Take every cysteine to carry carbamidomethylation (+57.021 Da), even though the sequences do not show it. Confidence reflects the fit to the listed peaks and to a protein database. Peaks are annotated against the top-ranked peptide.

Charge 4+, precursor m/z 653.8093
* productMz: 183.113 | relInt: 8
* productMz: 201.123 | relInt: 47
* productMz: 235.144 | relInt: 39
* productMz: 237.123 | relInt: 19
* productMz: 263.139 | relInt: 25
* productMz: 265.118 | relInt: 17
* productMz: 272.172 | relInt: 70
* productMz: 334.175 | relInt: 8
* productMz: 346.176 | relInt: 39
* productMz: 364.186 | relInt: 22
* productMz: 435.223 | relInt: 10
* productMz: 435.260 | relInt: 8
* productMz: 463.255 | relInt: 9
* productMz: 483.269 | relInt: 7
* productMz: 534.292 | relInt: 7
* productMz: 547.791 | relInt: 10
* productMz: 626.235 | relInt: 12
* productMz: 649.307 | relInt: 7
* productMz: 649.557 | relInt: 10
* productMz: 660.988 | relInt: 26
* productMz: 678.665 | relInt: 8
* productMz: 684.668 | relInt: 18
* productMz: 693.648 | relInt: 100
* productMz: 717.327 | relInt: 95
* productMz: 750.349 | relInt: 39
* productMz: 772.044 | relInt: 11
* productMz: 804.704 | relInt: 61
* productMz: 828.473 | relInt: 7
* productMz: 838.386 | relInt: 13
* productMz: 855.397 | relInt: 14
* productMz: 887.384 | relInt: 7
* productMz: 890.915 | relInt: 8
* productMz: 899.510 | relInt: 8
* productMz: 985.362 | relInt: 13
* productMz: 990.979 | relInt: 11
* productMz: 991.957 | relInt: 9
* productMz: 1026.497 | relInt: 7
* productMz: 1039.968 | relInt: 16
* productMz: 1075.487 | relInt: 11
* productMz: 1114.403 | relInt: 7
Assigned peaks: 272.172 is y(2) +PR | 985.362 is y(9) | 1114.403 is y(10) +E | 626.235 is y(11)++ +H | 1039.968 is y(19)++ | 693.648 is y(19)+++ | 1075.487 is y(20)++ +A | 717.327 is y(20)+++ | 750.349 is y(21)+++ +V | 804.704 is y(22)+++ +Y | 838.386 is y(23)+++ +T | 201.123 is b(2) +VT | 364.186 is b(3) +Y | 463.255 is b(4) +V | 534.292 is b(5) +A | 887.384 is y(9)-H3PO4 | 990.979 is y(19)-H3PO4++ | 1026.497 is y(20)-H3PO4++ | 183.113 is b(2)-H2O | 346.176 is b(3)-H2O | 435.260 is a(4) | 649.307 is precursor-H2O++++ | 649.557 is precursor-NH3++++ | 235.144 is int(YV-CO) | 237.123 is int(TY-CO) | 263.139 is int(YV) | 265.118 is int(TY) | 334.175 is int(YVA) | 435.223 is int(TYVA)
Peptide call: VTYVAPPRPPSPVHEGSEEGSS[Phospho]PR - fair, 75% or VTYVAPPRPPSPVHEGSEEGS[Phospho]SPR - speculative, 15%
The fragments leave the site open.
Measured neutral mass: 2611.208 Da

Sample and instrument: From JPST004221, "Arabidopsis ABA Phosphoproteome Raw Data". The sample under study is from Arabidopsis thaliana. The study tracks how the Arabidopsis phosphoproteome responds to abscisic acid over time in shoots and roots. Two-week-old wild-type Col-0 seedlings were treated with 50 µM ABA for 0, 15, 30 and 90 min, with three independent biological replicates per condition. Experimental condition: strain: Col-0; genotype: wild type; material: root; treatment: abscisic acid (ABA); dose: 50 µM; time: 0 min; extract: phosphopeptide enrichment (HAMMOC). Proteins were subjected to digestion with trypsin. Measured on Q Exactive (HCD).